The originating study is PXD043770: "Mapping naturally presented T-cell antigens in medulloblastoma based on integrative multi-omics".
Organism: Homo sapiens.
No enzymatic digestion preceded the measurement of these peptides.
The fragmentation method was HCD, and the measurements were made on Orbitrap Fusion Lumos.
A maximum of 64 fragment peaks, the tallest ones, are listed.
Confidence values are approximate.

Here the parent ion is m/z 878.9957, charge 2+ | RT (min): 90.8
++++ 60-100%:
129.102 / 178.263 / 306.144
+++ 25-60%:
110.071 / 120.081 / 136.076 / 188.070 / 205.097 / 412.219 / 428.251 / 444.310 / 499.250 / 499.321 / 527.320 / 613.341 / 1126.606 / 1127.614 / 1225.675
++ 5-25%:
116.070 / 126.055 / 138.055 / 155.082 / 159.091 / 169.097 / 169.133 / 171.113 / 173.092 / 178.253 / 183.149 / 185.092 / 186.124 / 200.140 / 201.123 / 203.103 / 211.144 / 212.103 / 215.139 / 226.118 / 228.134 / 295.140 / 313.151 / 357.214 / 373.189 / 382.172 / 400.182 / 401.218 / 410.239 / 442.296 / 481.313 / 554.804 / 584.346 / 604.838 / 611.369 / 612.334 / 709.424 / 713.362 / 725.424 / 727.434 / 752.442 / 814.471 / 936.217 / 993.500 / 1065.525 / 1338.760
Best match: DIKAVSISPTNVILTW
Match confidence: confident
Modifications: none | Elemental formula: C81H133N19O24 | Calculated monoisotopic mass: 1755.9771 Da | Error: -0.1 ppm | Matched intensity: 43% | Backbone bonds with an ion: 10 of 15 | Protein match: Receptor-type tyrosine-protein phosphatase eta (PTPRJ, Q12913) | Location: 124-139 | Order taken from the database: D1-K3, S6-I7, P9-N11
Peak labels: 159.091 imm(W), 201.123 a2, 205.097 y1, 295.140 int. PTN-H2O, 306.144 y2, 313.151 int. PTN, 357.214 b3, 400.182 int. SPTN, 401.218 y3-H2O, 410.239 b4-H2O, 412.219 int. PTNV, 428.251 b4, 499.321 a5, 527.320 b5, 554.804 b11-H2O 2+, 613.341 b12 2+, 709.424 b7-H2O, 727.434 b7, 814.471 b8, 1126.606 b11, 1127.614 b11 isotope, 1225.675 b12, 1338.760 b13